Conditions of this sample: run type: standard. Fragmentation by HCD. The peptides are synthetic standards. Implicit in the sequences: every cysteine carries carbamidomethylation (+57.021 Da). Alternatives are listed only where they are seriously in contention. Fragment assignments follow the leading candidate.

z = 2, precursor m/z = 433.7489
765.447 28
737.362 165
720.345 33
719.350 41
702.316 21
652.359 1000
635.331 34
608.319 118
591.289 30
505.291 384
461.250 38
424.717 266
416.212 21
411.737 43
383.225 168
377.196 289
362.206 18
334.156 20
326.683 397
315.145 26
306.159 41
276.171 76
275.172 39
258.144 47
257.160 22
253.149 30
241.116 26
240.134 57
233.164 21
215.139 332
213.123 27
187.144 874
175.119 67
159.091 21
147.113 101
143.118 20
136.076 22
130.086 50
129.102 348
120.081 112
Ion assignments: 120.081 (F immonium) | 175.119 (y1) | 187.144 (a2) | 215.139 (b2) | 253.149 (y4(2+)) | 276.171 (internal FK) | 306.159 (y2) | 326.683 (y5(2+)) | 362.206 (b3) | 377.196 (y3) | 383.225 (y6(2+)) | 505.291 (y4) | 635.331 (y5-17) | 652.359 (y5) | 765.447 (y6)
Call: TLFKAMR
Est. probability: 99%
Chemical formula: C39H67N11O9S
Calculated mass: 865.4844 Da
Share of listed intensity explained: 70%
Bonds covered: 6 of 6
Precursor neutral mass: 865.483 Da
Stretches of unproven order: none